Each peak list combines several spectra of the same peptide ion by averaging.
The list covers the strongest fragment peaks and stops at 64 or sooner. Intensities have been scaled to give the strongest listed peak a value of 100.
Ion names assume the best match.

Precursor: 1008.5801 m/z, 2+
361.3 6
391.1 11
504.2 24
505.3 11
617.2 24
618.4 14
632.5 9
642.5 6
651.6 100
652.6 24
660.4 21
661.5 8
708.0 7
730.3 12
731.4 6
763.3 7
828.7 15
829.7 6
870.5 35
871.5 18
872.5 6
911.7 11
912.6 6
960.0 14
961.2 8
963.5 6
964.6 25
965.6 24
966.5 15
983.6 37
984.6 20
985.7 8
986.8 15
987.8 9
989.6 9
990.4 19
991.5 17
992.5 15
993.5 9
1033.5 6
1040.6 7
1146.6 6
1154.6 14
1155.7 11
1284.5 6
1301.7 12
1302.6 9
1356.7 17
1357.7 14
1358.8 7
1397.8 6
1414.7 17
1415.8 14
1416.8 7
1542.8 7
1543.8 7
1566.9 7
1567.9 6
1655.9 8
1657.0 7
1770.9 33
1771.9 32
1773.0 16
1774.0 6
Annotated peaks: y3 = 361.3; y9 = 1033.5; y10 = 1146.6; y12 = 1356.7; y14 = 1566.9; y17 2+ = 911.7; y18 2+ = 960.0; b7 = 660.4; b9 = 870.5; b10 = 983.6; b11 = 1040.6; b12 = 1154.6; b13 = 1301.7; b14 = 1414.7; b15 = 1542.8; b16 = 1655.9; b17 = 1770.9; b13-NH3 = 1284.5; b14-NH3 = 1397.8; b7 13C = 661.5; b9 13C = 871.5; b10 13C = 984.6; b12 13C = 1155.7; b13 13C = 1302.6; y12 13C = 1357.7; b14 13C = 1415.8; b15 13C = 1543.8; y14 13C = 1567.9; b16 13C = 1657.0; b17 13C = 1771.9
Ranking:
1. PPGPTPLPIIGNFLQIDVK (confidence 99%)
Monoisotopic mass: 2015.1455 Da
Matched intensity: 45%
Backbone bonds with an ion: 13 of 18
Source protein: Cytochrome P450 2C7 (Cyp2c7, P05179)
Residues: 30-48
Stretches of unproven order: G3-T5, P6-L7, P8-I9, V18-K19

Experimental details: The sample was taken from Rattus norvegicus. Acquired with CID fragmentation. Expect fragment mass errors of up to 0.5 m/z.